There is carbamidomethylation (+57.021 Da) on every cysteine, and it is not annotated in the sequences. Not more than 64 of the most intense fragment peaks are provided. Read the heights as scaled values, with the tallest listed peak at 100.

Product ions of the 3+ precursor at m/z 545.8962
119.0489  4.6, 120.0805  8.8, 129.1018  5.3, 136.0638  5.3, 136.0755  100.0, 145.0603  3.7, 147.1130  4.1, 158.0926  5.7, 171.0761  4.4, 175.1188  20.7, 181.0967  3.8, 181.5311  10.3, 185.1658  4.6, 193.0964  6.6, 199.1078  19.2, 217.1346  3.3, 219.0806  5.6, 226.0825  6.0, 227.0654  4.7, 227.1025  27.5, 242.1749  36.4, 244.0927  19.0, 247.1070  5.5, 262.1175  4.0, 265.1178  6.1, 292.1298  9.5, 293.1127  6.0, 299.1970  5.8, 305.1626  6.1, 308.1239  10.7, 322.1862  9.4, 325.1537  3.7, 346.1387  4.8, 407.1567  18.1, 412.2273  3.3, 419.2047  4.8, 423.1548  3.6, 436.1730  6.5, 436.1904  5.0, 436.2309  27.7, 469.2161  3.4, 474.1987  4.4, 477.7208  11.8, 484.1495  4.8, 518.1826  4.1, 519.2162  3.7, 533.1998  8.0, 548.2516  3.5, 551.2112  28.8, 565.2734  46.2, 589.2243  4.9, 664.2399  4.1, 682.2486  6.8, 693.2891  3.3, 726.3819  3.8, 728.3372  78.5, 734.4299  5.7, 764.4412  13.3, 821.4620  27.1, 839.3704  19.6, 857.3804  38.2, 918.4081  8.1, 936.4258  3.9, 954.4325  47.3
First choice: SGYQDMPEYENFR
How sure: 99%
Elemental formula: C71H98N18O25S
Monoisotopic mass: 1634.6671 Da
Backbone bonds with an ion: 10 of 12
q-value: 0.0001
From protein: Protein transport protein Sec23A (Sec23a, Q01405)
Protein's organism: Mus musculus
Residues the ladder does not order: S1-G2, Q4-D5
Peak assignments: 120.0805 [imm F], 136.0755 [imm Y], 145.0603 [b(2)], 158.0926 [y(1)-17], 175.1188 [y(1)], 199.1078 [internal-PE-28], 227.1025 [internal-PE], 244.0927 [internal-QD], 262.1175 [internal-NF], 265.1178 [internal-EY-28], 292.1298 [internal-YQ], 293.1127 [internal-EY], 305.1626 [y(2)-17], 308.1239 [b(3)], 322.1862 [y(2)], 407.1567 [internal-YQD], 419.2047 [y(3)-17], 436.2309 [y(3)], 477.7208 [y(7)^2], 533.1998 [b(5)-18], 548.2516 [y(4)-17], 551.2112 [b(5)], 565.2734 [y(4)], 664.2399 [b(6)-18], 682.2486 [b(6)], 728.3372 [y(5)], 839.3704 [y(6)-18], 857.3804 [y(6)], 936.4258 [y(7)-18], 954.4325 [y(7)]

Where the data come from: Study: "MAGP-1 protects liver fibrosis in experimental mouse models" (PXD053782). The sample under study is from Mus musculus. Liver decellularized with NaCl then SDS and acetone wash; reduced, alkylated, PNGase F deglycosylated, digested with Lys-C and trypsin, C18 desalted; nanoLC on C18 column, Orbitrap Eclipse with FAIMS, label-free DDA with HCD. The sample: material: liver extracellular matrix scaffold; genotype: wild type (Mfap2+/+ littermate); treatment: carbon tetrachloride (CCl4) injection; time: 8 weeks of CCl4; extract: decellularized insoluble matrix, in-solution digest. Digestion protease: trypsin. Fragmentation method: HCD.